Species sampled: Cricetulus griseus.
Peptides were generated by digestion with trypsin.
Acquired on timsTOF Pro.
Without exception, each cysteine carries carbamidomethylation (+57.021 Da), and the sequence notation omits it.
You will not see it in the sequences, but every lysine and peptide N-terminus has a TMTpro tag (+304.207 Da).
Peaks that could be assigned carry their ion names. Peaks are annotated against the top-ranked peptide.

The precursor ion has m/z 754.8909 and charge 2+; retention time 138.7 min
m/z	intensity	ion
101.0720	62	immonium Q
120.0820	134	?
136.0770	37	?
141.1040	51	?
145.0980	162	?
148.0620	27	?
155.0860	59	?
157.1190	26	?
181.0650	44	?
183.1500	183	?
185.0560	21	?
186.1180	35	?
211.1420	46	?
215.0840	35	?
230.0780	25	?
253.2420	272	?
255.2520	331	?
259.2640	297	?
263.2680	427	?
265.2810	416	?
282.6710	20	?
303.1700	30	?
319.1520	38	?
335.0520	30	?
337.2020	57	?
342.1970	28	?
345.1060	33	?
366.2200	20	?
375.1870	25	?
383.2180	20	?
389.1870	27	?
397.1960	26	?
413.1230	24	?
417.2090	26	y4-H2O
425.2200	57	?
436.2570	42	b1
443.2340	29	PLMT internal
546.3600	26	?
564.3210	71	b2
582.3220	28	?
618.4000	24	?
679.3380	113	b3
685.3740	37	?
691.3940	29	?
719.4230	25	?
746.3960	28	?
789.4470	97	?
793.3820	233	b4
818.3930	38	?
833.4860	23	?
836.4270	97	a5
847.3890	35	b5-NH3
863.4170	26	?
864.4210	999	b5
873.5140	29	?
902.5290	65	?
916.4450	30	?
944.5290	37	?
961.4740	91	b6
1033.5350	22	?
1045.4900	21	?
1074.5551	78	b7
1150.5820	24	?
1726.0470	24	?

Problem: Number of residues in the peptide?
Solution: 11 residues long.

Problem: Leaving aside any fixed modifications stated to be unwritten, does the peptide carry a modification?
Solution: No, nothing to report.

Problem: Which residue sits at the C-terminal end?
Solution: Leucine or isoleucine, written L/I.

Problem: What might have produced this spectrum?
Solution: {"MQDNAPLMTAL": 0.99}

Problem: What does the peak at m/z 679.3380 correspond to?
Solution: The identity of the m/z 679.3380 peak is b3: the first 3 residues (MQD), charge 1+.

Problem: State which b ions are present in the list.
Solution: b1, b2, b3, b4, b5, b6 and b7.

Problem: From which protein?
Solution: Signal recognition particle receptor subunit alpha (Srpra, G3HFJ5), residues 523 to 533.